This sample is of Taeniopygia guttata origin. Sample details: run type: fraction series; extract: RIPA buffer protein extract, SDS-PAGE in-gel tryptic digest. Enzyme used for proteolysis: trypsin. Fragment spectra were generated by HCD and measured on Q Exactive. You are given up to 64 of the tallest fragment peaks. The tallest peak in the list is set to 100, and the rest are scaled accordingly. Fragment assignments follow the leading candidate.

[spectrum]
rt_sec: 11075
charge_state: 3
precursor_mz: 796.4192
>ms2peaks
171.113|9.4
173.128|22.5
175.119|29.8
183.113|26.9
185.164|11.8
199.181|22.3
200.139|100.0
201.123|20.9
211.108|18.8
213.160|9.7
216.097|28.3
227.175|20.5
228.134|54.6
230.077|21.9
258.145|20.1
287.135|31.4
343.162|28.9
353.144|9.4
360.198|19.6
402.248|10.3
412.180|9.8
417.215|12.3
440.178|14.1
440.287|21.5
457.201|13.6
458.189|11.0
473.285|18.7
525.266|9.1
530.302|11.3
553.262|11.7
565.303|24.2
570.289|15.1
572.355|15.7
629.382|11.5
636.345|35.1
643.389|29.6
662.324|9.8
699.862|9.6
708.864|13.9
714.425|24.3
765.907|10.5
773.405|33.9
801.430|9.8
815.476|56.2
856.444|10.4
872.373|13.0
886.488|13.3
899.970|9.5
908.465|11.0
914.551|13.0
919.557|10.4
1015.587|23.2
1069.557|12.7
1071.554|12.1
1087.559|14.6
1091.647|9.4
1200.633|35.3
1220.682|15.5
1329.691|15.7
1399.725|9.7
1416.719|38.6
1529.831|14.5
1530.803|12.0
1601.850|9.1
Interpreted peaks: 175.12 [y1 +R], 360.20 [y3 +AN], 473.29 [y4 +L], 572.36 [y5 +V], 643.39 [y6 +A], 714.43 [y7 +A], 815.48 [y8 +T], 914.55 [y9 +V], 1015.59 [y10 +T], 171.11 [b2 +LG], 417.22 [b4 +VM[+15.9949]], 530.30 [b5 +L]
Peptide call: LGVM[+15.9949]LVGWGGNNGTTVTAAVLANR
Certainty: 99%
Elemental formula: C103H171N31O32S
Monoisotopic mass: 2386.2427 Da
Intensity explained: 21%
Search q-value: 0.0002
Protein: inositol-3-phosphate synthase (ISYNA1, A0A674GQI4)
Position in protein: 57-80
Organism: Taeniopygia guttata
Residues whose order the peaks leave open: L1-G2, V3-M4, V6-T14, A22-N23